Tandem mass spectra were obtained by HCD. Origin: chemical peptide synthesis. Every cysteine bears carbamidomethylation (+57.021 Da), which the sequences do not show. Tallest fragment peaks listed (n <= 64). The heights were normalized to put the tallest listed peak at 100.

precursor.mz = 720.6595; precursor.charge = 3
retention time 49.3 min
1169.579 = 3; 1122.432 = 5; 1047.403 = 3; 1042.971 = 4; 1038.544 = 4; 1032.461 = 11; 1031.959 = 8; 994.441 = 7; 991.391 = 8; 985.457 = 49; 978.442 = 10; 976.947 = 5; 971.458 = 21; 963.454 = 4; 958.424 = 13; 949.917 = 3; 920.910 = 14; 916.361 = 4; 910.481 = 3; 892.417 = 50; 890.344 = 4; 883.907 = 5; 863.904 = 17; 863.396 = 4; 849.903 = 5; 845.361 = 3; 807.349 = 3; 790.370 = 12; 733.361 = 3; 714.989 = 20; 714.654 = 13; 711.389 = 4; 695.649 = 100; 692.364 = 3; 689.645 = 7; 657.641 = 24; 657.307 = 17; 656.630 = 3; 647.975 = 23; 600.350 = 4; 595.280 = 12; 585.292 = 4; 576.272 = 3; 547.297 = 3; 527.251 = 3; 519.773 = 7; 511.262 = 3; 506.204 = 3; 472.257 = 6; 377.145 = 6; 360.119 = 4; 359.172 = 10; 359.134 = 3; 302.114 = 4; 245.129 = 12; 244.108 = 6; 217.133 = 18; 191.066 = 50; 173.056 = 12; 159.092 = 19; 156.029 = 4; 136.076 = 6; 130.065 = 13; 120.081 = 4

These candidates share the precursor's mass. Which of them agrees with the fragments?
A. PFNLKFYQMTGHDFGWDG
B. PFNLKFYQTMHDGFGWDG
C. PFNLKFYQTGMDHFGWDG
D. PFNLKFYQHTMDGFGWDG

Selected: A, PFNLKFYQMTGHDFGWDG. b and y ions matched: 21 for A, 18 for B, 17 for C and 17 for D.

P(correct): 0.99
What each peak is: 120.08 [F immonium], 136.08 [Y immonium], 159.09 [W immonium], 173.06 [y(2)-H2O], 191.07 [y(2)], 217.13 [a(2)], 244.11 [int(GW)], 245.13 [b(2)], 302.11 [int(WD)], 359.13 [y(3)-H2O], 359.17 [b(3)], 377.15 [y(3)], 472.26 [b(4)], 506.20 [int(DFGW)], 511.26 [b(8)-NH3²⁺], 519.77 [b(8)²⁺], 585.29 [b(9)²⁺], 600.35 [b(5)], 714.65 [prec-H2O³⁺], 714.99 [prec-NH3³⁺], 790.37 [b(13)²⁺], 863.90 [b(14)²⁺], 883.91 [b(15)-NH3²⁺], 890.34 [y(8)], 892.42 [b(15)²⁺], 910.48 [b(7)], 949.92 [y(16)-NH3²⁺], 958.42 [y(16)²⁺], 976.95 [b(16)-NH3²⁺], 985.46 [b(16)²⁺], 991.39 [y(9)], 1031.96 [y(17)²⁺], 1032.46 [y(17)²⁺ iso1], 1038.54 [b(8)], 1042.97 [b(17)²⁺], 1122.43 [y(10)], 1169.58 [b(9)]